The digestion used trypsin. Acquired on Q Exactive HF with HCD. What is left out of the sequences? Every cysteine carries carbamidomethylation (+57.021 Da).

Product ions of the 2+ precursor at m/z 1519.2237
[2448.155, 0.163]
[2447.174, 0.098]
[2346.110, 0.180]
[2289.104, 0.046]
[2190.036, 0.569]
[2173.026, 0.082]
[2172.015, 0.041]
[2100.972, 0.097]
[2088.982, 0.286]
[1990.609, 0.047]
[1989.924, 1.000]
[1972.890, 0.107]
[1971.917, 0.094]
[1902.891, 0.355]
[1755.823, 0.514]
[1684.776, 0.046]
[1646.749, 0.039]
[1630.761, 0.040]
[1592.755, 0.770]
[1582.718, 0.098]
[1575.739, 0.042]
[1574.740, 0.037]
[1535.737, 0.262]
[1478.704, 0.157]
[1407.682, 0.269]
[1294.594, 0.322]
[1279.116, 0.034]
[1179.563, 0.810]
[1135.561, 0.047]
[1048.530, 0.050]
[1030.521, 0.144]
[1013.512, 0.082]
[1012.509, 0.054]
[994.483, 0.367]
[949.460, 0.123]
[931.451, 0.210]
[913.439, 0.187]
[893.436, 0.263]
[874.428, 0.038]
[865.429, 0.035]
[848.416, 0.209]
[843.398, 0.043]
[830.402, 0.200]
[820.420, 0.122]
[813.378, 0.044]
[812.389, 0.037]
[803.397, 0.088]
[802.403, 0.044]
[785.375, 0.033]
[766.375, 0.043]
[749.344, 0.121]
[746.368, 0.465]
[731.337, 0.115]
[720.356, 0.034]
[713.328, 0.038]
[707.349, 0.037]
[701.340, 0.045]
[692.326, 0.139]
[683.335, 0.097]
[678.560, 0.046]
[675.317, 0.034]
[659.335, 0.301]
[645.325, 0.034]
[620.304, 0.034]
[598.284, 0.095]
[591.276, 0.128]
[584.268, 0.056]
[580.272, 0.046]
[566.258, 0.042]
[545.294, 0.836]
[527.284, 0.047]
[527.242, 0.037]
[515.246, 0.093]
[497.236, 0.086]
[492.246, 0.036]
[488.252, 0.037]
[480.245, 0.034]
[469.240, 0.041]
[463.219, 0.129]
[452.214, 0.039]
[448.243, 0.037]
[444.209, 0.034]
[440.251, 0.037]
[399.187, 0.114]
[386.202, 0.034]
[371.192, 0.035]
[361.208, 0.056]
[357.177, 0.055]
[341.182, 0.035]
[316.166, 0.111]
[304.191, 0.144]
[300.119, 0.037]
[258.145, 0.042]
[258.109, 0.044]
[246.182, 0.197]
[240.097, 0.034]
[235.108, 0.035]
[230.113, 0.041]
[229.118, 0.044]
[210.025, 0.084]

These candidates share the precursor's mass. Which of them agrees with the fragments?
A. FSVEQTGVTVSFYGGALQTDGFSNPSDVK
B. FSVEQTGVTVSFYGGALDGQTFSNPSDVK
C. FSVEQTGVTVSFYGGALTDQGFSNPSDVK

Option B: FSVEQTGVTVSFYGGALDGQTFSNPSDVK.

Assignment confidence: 99%
Peak labels:
VE internal: 229.118
QT internal: 230.113
b2: 235.108
EQ-18 internal: 240.097
y2: 246.182
EQ internal: 258.109
TGV internal: 258.145
PSD internal: 300.119
b3-18: 316.166
VEQ internal: 357.177
y3: 361.208
QTGV internal: 386.202
PSDV internal: 399.187
SVEQ internal: 444.209
y4: 448.243
b4: 463.219
VSFY internal: 497.236
y5-18: 527.284
y5: 545.294
b5: 591.276
y6: 659.335
b6: 692.326
b7-18: 731.337
y7: 746.368
b7: 749.344
a8: 820.420
b8-18: 830.402
b8: 848.416
y8: 893.436
b9-18: 931.451
b9: 949.460
y9: 994.483
b10-18: 1030.521
b10: 1048.530
b11: 1135.561
y11: 1179.563
y25-18^2: 1279.116
y12: 1294.594
y13: 1407.682
y14: 1478.704
y15: 1535.737
y16-18: 1574.740
y16-17: 1575.739
y16: 1592.755
b16: 1630.761
y17: 1755.823
y18: 1902.891
y19-18: 1971.917
y19-17: 1972.890
y19: 1989.924
y20: 2088.982
y21-18: 2172.015
y21-17: 2173.026
y21: 2190.036
y22: 2289.104
y23: 2346.110
y24: 2447.174